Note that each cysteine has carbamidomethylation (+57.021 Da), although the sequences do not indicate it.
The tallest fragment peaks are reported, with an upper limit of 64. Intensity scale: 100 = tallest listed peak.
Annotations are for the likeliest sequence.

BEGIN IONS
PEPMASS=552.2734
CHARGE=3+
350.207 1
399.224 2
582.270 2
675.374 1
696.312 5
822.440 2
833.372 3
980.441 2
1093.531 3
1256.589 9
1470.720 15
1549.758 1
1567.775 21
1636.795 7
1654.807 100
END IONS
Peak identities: 582.270 (y4), 696.312 (y5 +N), 833.372 (y6 +H), 980.441 (y7 +F), 1093.531 (y8 +I), 1256.589 (y9 +Y), 1470.720 (y10 +K(hib)), 1567.775 (y11 +P), 399.224 (b3 +SPK(hib)), 675.374 (b5 +YI), 822.440 (b6 +F), 1549.758 (y11-H2O), 1654.807 (parent)
Candidates:
* SPK(hib)YIFHNFMER	favoured
Precursor neutral mass: 1653.798 Da

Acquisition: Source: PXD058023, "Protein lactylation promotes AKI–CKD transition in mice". The sample was sourced from Mus musculus. Recorded for this sample: material: kidney. Proteolytic enzyme: trypsin. The spectra were recorded on timsTOF Pro. Processing: isotope clusters collapsed and converted to charge 1; other peaks left as measured.